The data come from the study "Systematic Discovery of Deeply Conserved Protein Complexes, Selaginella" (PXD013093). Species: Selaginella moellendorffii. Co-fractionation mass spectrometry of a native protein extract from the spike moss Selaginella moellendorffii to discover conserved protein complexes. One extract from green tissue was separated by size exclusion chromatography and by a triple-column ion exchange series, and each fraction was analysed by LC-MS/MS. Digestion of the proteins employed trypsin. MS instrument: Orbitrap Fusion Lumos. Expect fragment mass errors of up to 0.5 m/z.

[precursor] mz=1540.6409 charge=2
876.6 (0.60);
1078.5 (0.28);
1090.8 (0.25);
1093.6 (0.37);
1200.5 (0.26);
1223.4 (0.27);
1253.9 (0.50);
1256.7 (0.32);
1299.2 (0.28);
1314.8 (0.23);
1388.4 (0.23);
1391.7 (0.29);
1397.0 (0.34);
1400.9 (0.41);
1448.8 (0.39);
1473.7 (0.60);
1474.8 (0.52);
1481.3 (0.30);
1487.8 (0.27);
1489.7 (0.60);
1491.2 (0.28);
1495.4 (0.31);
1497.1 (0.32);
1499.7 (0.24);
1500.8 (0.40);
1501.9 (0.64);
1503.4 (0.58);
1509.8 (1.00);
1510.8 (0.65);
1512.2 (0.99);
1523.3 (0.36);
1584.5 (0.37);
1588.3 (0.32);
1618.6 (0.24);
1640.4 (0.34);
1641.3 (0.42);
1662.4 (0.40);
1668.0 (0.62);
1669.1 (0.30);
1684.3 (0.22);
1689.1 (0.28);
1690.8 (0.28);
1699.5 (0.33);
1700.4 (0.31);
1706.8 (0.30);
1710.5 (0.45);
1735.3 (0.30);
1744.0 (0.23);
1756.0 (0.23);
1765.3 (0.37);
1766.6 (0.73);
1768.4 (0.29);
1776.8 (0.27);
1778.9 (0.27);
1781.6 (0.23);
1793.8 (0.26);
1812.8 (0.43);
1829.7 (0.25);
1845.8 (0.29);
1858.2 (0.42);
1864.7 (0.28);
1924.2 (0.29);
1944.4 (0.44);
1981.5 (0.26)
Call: M(+15.99)GMADIYEGNTDVNGEDYNVETLDENR
Estimated probability: 40%
Close rivals: MGM(+15.99)ADIYEGNTDVNGEDYNVETLDENR [20%]
Too few site-determining ions to place the modification firmly.
Ion assignments under the best match:
- y15, 1766.6
- y14, 1668.0
- y7, 876.6
- b15, 1584.5
- y14 M+1, 1669.1
- b12, 1314.8